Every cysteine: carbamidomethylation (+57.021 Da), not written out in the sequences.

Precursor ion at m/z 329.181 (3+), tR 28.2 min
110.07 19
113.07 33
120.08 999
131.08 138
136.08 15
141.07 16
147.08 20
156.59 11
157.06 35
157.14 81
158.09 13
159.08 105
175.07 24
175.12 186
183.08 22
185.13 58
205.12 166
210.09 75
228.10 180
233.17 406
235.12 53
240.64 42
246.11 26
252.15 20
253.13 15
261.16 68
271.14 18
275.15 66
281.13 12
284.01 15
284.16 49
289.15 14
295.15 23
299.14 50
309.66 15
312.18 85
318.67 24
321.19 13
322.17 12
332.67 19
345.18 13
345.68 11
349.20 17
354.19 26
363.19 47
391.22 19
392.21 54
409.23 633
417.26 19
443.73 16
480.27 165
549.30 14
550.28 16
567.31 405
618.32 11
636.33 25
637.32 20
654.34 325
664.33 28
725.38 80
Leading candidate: FLASSAPHR [0.99]
Chemical formula: C44H68N14O12
Matched intensity: 91%
Bonds covered: 7 of 8
From protein: Fc receptor-like protein 5 (FCRL5, Q96RD9)
Protein's organism: Homo sapiens
Precursor neutral mass: 984.521 Da
Residues the ladder does not order: F1-L2
Fragment matches:
imm H 110.07
imm F 120.08
internal-AS-CO 131.08
internal-AS-H2O 141.07
internal-SS-CO 147.08
y2++ 156.59
internal-SS-H2O 157.06
internal-LA-CO 157.14
y1-NH3 158.09
internal-AS 159.08
internal-SS 175.07
y1 175.12
internal-LA 185.13
y3++ 205.12
internal-ASS-H2O 228.10
a2 233.17
internal-PH 235.12
y4++ 240.64
internal-ASS 246.11
b2 261.16
y5-H2O++ 275.15
y5++ 284.16
y2-NH3 295.15
y2 312.18
y6-H2O++ 318.67
y7-H2O++ 354.19
y7++ 363.19
y3-H2O 391.22
y3-NH3 392.21
y3 409.23
y4 480.27
y5-H2O 549.30
y5-NH3 550.28
y5 567.31
y6-H2O 636.33
y6-NH3 637.32
y6 654.34
y7 725.38

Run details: The sample is from Homo sapiens. Fragmentation = HCD.